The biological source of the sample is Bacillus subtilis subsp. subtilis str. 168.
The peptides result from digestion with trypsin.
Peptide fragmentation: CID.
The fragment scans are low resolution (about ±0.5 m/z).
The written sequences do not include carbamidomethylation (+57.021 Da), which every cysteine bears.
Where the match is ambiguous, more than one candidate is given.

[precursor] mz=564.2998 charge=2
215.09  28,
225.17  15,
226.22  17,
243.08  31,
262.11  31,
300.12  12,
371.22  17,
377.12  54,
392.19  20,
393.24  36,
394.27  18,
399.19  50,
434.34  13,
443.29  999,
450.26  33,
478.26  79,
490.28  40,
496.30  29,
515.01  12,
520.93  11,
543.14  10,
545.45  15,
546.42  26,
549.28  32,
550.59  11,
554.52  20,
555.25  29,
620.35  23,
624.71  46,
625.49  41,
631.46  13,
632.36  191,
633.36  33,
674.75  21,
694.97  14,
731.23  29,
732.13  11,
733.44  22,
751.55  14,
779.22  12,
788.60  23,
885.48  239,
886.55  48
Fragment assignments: 215.09 (a2) | 243.08 (b2) | 262.11 (y2) | 377.12 (y3) | 443.29 (y9^2) | 478.26 (b5-H2O) | 490.28 (y4) | 496.30 (b5) | 549.28 (b6-H2O) | 620.35 (b7-H2O) | 632.36 (y6) | 633.36 (y6 M+1) | 733.44 (b8-H2O) | 885.48 (y9) | 886.55 (y9 M+1)
Sequence: ELPGVAALN(+0.98)DK (98%)
Modifications: deamidation on N9 | Theoretical neutral mass: 1126.5870 Da | Intensity explained: 76% | Cleavages seen: 5 of 10 | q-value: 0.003 | From protein: Phosphoglycerate kinase (pgk, P40924) | Species: Bacillus subtilis | Neutral mass: 1126.585 Da